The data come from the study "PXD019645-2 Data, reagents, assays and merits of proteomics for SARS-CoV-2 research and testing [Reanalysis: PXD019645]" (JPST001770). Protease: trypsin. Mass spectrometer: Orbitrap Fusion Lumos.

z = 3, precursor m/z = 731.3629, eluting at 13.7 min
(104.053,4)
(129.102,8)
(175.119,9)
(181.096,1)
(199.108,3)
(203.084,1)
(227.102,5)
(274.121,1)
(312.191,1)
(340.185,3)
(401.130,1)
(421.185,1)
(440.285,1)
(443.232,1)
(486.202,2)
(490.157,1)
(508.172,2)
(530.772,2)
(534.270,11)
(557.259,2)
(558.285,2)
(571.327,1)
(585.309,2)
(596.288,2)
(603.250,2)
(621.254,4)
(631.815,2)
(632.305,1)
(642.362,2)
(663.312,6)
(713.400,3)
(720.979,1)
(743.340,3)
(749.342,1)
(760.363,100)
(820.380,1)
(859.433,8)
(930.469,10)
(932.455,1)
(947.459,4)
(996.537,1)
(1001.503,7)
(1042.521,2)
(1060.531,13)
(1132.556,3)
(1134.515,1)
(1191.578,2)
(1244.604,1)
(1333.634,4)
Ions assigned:
175.119	y(1) +R
421.185	y(3) +MD
534.270	y(4) +I
663.312	y(5) +E
760.363	y(6) +P
859.433	y(7) +V
930.469	y(8) +A
1001.503	y(9) +A
1132.556	y(10) +M
508.172	b(5)
621.254	b(6) +L
749.342	b(7) +K
947.459	b(9) +PT
1060.531	b(10) +L
530.772	b(10)++
1191.578	b(11) +M
596.288	b(11)++
631.815	b(12)++ +A
1333.634	b(13) +A
743.340	y(6)-NH3
490.157	b(5)-H2O
557.259	b(6)-CH4SO
603.250	b(6)-H2O
996.537	b(10)-CH4SO
1042.521	b(10)-H2O
1244.604	b(12)-H2O
181.096	internal PT-H2O
199.108	internal PT
203.084	internal MA
227.102	internal PE
274.121	internal MAA
312.191	internal PTL
340.185	internal PEI
440.285	internal LKPT
443.232	internal PTLM
585.309	internal PTLMAA
104.053	Imm-M
Match: GDTSM(+15.99)LKPTLMAAVPEIMDR (99%)
Formula: C92H158N24O31S3
Monoisotopic mass: 2191.0687 Da
Share of listed intensity explained: 90%
Stretches of unproven order: G1-M5, P8-T9, M18-D19